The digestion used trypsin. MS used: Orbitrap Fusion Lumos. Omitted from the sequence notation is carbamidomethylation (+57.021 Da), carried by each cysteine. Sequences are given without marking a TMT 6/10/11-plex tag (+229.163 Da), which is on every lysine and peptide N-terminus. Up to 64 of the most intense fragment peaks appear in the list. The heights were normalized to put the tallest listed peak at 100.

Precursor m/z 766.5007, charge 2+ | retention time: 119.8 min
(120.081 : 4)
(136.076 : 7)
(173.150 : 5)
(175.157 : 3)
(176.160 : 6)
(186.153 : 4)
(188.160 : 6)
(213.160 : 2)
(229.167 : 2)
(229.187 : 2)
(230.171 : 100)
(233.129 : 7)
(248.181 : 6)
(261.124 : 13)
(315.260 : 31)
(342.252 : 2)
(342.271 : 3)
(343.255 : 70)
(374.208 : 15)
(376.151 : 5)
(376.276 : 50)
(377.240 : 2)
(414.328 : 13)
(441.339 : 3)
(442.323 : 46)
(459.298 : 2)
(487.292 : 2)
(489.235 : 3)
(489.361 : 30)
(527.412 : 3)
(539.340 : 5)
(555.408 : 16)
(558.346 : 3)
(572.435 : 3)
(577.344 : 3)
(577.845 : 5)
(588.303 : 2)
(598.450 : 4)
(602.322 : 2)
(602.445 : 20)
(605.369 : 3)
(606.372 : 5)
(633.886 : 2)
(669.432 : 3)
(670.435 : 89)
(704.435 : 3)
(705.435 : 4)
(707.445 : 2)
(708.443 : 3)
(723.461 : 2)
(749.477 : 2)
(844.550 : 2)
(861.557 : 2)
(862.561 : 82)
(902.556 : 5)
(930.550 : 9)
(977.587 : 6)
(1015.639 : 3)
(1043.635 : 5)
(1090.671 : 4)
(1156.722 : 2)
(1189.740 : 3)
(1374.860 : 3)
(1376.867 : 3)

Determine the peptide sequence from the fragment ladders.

Precursor: m/z 766.5007; charge: 2+; neutral mass: 1530.987 Da.

With water plus a proton (19.018) as the starting point, the y ladder from the C-terminus reads:
y1 376.276: +357.258 = K(+229.16)
y2 489.361: +113.085 = L/I
y3 602.445: +113.084 = L/I
y5 862.561: +260.116 = a gap that may be L/I + M(+15.99), or P + Y (this step gives no order)
y6 977.587: +115.026 = D
y7 1090.671: +113.084 = L/I
y8 1189.740: +99.069 = V
Mass difference, last y ion to MH+: 342.25 = L/I with the terminal +229.16

Reading the b ions from the N-terminus, with a proton (1.007) as the start:
b1 343.255: +342.248 = L/I with the terminal +229.16
b2 442.323: +99.068 = V
b3 555.408: +113.085 = L/I
b4 670.435: +115.027 = D
b6 930.550: +260.115 = a gap that may be L/I + M(+15.99), or P + Y (this step gives no order)
b7 1043.635: +113.085 = L/I
b8 1156.722: +113.087 = L/I
From the final b ion to the whole peptide (MH+ minus water): 357.26 = K(+229.16)

Combined: LVLD[gap 260.115]LLK. These steps give only the mass of each gap. Mass does not tell L from I, so L stands for either.

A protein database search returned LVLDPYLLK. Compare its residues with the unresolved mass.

260.115 Da is PY, whose residues add up to 260.116.
Calculated mass 1530.979 Da; observed 1530.987 Da.

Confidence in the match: firm
Fragment assignments: 136.076 (imm(Y)); 213.160 (int VL); 230.171 (whole tag); 233.129 (int PY-28); 261.124 (int PY); 315.260 (a(1)); 343.255 (b(1)); 374.208 (int PYL); 376.151 (int DPY); 376.276 (y(1)); 414.328 (a(2)); 442.323 (b(2)); 487.292 (int PYLL); 489.235 (int LDPY); 489.361 (y(2)); 527.412 (a(3)); 555.408 (b(3)); 602.445 (y(3)); 670.435 (b(4)); 749.477 (b(5)-18); 862.561 (y(5)); 902.556 (a(6)); 930.550 (b(6)); 977.587 (y(6)); 1015.639 (a(7)); 1043.635 (b(7)); 1090.671 (y(7)); 1156.722 (b(8)); 1189.740 (y(8))